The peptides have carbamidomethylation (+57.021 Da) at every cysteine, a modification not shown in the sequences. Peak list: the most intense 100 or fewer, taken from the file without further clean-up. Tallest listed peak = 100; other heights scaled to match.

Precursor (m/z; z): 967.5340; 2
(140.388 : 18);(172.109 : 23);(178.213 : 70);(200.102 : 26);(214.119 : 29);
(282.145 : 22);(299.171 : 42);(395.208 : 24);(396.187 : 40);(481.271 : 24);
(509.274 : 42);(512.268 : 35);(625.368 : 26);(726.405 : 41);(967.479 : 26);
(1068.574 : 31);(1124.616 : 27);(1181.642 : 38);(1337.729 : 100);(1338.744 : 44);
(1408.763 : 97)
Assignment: QAVNLAGVLENVTLTTYK
Match probability: 99%
Other possibilities: -
Mods: none
Calculated mass: 1933.0520 Da
Precursor mass error: +0.7 ppm
Explained intensity: 75%
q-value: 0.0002
Precursor neutral mass: 1933.053 Da
Residues whose order the peaks leave open: Q1-A2, N4-L5, G7-V8, E10-V12, T15-K18
Ions assigned: 172.11 is a2+, 200.10 is b2+, 214.12 is int. VN, 282.15 is b3-NH3+, 299.17 is b3+, 395.21 is b4-H2O+, 396.19 is b4-NH3+, 509.27 is b5-NH3+, 512.27 is y4+, 625.37 is y5+, 726.41 is y6+, 1068.57 is y9+, 1181.64 is y10+, 1337.73 is y12+, 1408.76 is y13+

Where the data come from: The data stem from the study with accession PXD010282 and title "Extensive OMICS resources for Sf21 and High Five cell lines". The study's record names Spodoptera frugiperda and Trichoplusia ni. Protein digestion was performed with trypsin. Charge deconvolution was applied to those fragments whose charge was readable.